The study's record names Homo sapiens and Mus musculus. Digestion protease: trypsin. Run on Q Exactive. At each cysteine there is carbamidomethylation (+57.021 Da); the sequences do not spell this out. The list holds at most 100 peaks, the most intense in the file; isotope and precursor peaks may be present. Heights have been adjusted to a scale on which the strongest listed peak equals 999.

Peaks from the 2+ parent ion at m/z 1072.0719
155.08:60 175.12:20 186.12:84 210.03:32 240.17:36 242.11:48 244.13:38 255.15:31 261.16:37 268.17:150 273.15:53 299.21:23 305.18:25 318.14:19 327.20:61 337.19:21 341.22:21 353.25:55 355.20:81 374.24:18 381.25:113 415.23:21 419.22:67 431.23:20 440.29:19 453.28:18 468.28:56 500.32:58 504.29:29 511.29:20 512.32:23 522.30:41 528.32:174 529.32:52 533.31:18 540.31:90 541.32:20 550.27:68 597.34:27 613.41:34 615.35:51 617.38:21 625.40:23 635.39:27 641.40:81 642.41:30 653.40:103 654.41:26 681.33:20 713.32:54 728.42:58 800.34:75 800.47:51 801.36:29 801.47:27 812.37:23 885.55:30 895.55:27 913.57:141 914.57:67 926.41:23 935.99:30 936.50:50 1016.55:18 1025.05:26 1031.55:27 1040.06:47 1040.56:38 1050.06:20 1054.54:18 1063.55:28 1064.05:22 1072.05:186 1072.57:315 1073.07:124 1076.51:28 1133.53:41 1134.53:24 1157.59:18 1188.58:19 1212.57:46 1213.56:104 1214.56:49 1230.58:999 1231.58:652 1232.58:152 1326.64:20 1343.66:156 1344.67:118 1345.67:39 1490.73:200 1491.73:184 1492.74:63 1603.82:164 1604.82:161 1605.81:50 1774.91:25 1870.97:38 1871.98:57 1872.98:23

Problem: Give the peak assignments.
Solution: 305.18: y3 +GTK | 419.22: y4 +N | 550.27: y5 +M | 713.32: y6 +Y | 1076.51: y9 +YLS | 1133.53: y10 +G | 1230.58: y11 +P | 1343.66: y12 +I | 1490.73: y13 +F | 1603.82: y14 +I | 1870.97: y17 +PGI | 935.99: y17^2+ | 186.12: b2 +GK | 273.15: b3 +S | 540.31: b6 +PGI | 653.40: b7 +I | 800.47: b8 +F | 1212.57: y11-H2O | 1213.56: y11-NH3 | 1326.64: y12-NH3 | 255.15: b3-H2O | 522.30: b6-H2O | 635.39: b7-H2O | 895.55: b9-H2O | 512.32: a6 | 625.40: a7 | 1063.55: prec-NH3^2+ | 155.08: int(PG) | 242.11: int(SPG) | 261.16: int(IF) | 268.17: int(PGI) | 318.14: int(PGY) | 355.20: int(SPGI) | 374.24: int(IIF) | 381.25: int(PGII) | 415.23: int(FIPG) | 431.23: int(IPGY) | 528.32: int(PGIIF) | 641.40: int(PGIIFI) | 681.33: int(PGYLSY) | 529.32: int(PGIIF) isotope | 541.32: b6 isotope | 642.41: int(PGIIFI) isotope | 654.41: b7 isotope | 801.47: b8 isotope | 936.50: y17^2+ isotope | 1064.05: prec-NH3^2+ isotope | 1134.53: y10 isotope | 1214.56: y11-NH3 isotope | 1231.58: y11 isotope | 1232.58: y11 2nd isotope | 1344.67: y12 isotope | 1345.67: y12 2nd isotope | 1491.73: y13 isotope | 1492.74: y13 2nd isotope | 1604.82: y14 isotope | 1871.98: y17 isotope | 1872.98: y17 2nd isotope

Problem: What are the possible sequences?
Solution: GKSPGIIFIPGYLSYMNGTK
Assignment confidence: near certain, 99%